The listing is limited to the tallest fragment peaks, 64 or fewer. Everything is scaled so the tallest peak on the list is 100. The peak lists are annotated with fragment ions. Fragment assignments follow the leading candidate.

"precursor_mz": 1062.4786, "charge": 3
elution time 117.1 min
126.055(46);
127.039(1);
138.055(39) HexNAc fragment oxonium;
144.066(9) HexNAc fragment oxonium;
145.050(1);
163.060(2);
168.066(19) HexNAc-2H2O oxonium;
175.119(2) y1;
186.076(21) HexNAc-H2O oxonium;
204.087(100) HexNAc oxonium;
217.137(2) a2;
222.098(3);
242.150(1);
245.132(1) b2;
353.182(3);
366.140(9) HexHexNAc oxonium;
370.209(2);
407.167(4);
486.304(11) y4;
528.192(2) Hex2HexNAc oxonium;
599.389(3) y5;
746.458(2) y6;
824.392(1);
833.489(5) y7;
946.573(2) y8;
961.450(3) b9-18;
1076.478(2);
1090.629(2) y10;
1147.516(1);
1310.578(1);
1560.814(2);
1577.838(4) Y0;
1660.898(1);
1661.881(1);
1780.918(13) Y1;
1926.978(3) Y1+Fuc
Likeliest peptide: MIEN(+1606.59)GSLSFLPTLR at M+1
Est. probability: 0.90
Modified residues: an N-glycan of composition HexNAc4Hex4Fuc1 on N4
Calculated monoisotopic mass: 3183.4150 Da
Matched intensity: 77%
Cleavages seen: 8 of 13
Source protein: Biglycan (BGN, P21810)
Species: Homo sapiens
Precursor neutral mass: 3184.414 Da (M+1 peak)
Order taken from the database: M1-I2, E3-N4, G5-S6, P11-L13

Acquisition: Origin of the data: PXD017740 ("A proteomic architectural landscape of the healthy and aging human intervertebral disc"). This one is from Homo sapiens. Sample details: material: intervertebral disc; extract: 4M guanidine hydrochloride extract, tryptic peptides; fraction: high pH reversed-phase fraction 2. The enzyme used for digestion was trypsin. MS/MS on Orbitrap Fusion Lumos, fragmentation by HCD.